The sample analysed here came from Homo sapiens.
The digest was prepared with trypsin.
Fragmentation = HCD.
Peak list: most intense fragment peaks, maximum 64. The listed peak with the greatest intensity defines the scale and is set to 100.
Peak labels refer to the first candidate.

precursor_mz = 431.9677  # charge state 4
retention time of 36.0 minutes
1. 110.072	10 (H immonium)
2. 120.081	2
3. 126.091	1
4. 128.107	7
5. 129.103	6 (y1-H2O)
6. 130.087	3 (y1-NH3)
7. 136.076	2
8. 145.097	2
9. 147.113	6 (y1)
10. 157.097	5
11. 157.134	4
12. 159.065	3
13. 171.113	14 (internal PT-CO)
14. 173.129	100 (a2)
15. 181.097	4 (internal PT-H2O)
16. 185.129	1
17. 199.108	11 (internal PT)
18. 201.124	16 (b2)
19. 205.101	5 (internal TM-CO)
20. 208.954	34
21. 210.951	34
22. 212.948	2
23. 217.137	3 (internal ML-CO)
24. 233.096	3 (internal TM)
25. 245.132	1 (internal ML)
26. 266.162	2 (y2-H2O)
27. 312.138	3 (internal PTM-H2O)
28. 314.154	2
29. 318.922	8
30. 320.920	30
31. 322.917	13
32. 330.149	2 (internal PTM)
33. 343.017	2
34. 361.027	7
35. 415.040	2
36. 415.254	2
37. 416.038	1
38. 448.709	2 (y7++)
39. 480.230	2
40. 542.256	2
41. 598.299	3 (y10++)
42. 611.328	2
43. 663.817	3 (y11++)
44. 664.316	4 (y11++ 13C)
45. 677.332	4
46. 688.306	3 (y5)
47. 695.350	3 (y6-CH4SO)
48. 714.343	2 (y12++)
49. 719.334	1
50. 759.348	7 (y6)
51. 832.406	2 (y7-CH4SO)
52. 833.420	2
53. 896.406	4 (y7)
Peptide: SIPTMLSVHAEQM(+15.99)HK
Chance of being right: 0.99
Other possibilities: none in contention
Modifications: oxidation on M13; Chemical formula: C73H121N21O23S2; Calculated monoisotopic mass: 1723.8386 Da; Mass error: +1.8 ppm; Intensity explained: 56%; Protein match: Mediator of RNA polymerase II transcription subunit 24 (MED24, O75448); Residues: 224-238; Protein's organism: Homo sapiens; Measured neutral mass: 1723.842 Da; Stretches of unproven order: S1-I2, L6-V8, E11-H14